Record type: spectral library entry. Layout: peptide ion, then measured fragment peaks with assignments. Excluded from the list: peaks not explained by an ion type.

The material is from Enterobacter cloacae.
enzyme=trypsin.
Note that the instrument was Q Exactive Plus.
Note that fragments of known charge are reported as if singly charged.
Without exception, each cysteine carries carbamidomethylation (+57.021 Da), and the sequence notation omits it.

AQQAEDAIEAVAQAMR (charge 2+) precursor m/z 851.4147
mz 175.120 intensity 22 "y1+"
mz 183.077 intensity 24 "b2-NH3+"
mz 200.104 intensity 45 "b2+"
mz 242.150 intensity 6 "internal AVA"
mz 306.160 intensity 6 "y2+"
mz 311.137 intensity 14 "b3-NH3+"
mz 328.162 intensity 26 "b3+"
mz 329.144 intensity 9 "internal QAE"
mz 377.197 intensity 12 "y3+"
mz 399.198 intensity 12 "b4+"
mz 444.173 intensity 8 "internal QAED"
mz 505.261 intensity 14 "y4+"
mz 576.295 intensity 46 "y5+"
mz 675.365 intensity 26 "y6+"
mz 746.401 intensity 50 "y7+"
mz 827.395 intensity 8 "b8+"
mz 857.436 intensity 6 "y8-H2O+"
mz 875.443 intensity 100 "y8+"
mz 988.528 intensity 66 "y9+"
mz 1059.565 intensity 51 "y10+"
mz 1174.592 intensity 70 "y11+"
mz 1285.625 intensity 7 "y12-H2O+"
mz 1303.635 intensity 62 "y12+"
mz 1374.672 intensity 69 "y13+"
mz 1484.721 intensity 22 "y14-H2O+"
mz 1502.733 intensity 12 "y14+"
mz 1503.746 intensity 14 "y14+ isotope"
How sure: 99%

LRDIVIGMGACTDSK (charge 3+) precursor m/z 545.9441
mz 129.066 intensity 12 "internal GA"
mz 129.102 intensity 8 "y1-H2O+"
mz 133.043 intensity 7 "immonium C(cam)"
mz 147.113 intensity 6 "y1+"
mz 161.074 intensity 9 "internal GM-CO"
mz 171.113 intensity 4 "internal IG"
mz 189.070 intensity 8 "internal GM"
mz 234.145 intensity 22 "y2+"
mz 289.098 intensity 4 "internal GAC"
mz 349.172 intensity 10 "y3+"
mz 377.112 intensity 6 "internal CTD"
mz 385.221 intensity 12 "b3+"
mz 450.220 intensity 17 "y4+"
mz 470.311 intensity 6 "a4+"
mz 498.304 intensity 29 "b4+"
mz 569.378 intensity 35 "a5+"
mz 597.373 intensity 100 "b5+"
mz 610.251 intensity 39 "y5+"
mz 681.290 intensity 17 "y6+"
mz 682.465 intensity 14 "a6+"
mz 710.457 intensity 22 "b6+"
mz 720.301 intensity 4 "y7-H2O+"
mz 738.311 intensity 99 "y7+"
mz 739.486 intensity 11 "a7+"
mz 767.479 intensity 83 "b7+"
mz 869.350 intensity 19 "y8+"
mz 870.527 intensity 7 "a8+"
mz 898.525 intensity 7 "b8+"
mz 926.371 intensity 49 "y9+"
mz 955.541 intensity 7 "b9+"
mz 1039.454 intensity 5 "y10+"
How sure: 99%

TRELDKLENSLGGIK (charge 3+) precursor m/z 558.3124
mz 129.103 intensity 32 "y1-H2O+"
mz 130.087 intensity 15 "y1-NH3+"
mz 147.113 intensity 18 "y1+"
mz 374.240 intensity 10 "y4+"
mz 487.325 intensity 6 "y5+"
mz 500.283 intensity 7 "b4+"
mz 574.357 intensity 11 "y6+"
mz 615.311 intensity 39 "b5+"
mz 671.379 intensity 4 "y7-NH3+"
mz 688.400 intensity 38 "y7+"
mz 725.398 intensity 3 "b6-H2O+"
mz 743.405 intensity 28 "b6+"
mz 799.429 intensity 9 "y8-H2O+"
mz 817.442 intensity 32 "y8+"
mz 828.497 intensity 10 "a7+"
mz 838.478 intensity 21 "b7-H2O+"
mz 856.492 intensity 17 "b7+"
mz 930.526 intensity 11 "y9+"
mz 957.534 intensity 5 "a8+"
mz 985.533 intensity 11 "b8+"
mz 1099.574 intensity 5 "b9+"
mz 1186.611 intensity 4 "b10+"
mz 1413.737 intensity 9 "b13+"
mz 1672.925 intensity 100 "p+"
How sure: 99%